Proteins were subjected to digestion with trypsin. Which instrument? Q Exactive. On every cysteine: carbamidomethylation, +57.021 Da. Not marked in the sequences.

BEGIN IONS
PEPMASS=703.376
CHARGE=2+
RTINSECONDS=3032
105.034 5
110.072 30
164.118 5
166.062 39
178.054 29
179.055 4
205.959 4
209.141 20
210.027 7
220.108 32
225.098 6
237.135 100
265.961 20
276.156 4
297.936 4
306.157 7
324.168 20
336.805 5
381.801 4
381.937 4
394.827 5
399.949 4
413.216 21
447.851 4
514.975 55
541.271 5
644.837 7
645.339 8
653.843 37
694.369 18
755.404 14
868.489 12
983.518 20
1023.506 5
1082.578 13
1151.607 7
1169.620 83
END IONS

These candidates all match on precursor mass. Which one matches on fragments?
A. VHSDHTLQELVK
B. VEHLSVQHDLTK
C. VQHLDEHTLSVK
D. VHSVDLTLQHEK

It's D: VHSVDLTLQHEK. Ion matches (b and y): 5 for A, 1 for B, 1 for C and 11 for D.

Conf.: confident, 99%
Annotated peaks: b2 at 237.14 | y10 at 1169.62 | y11++ at 653.84 | Imm-H at 110.07 | y3 at 413.22 | b3 at 324.17 | a2 at 209.14 | y8 at 983.52 | prec-H2O++ at 694.37 | y6 at 755.40 | y9 at 1082.58 | y7 at 868.49 | y11-H2O++ isotope at 645.34 | y10-H2O at 1151.61 | y11-H2O++ at 644.84 | b3-H2O at 306.16 | internal HS at 225.10 | y4 at 541.27 | y2 at 276.16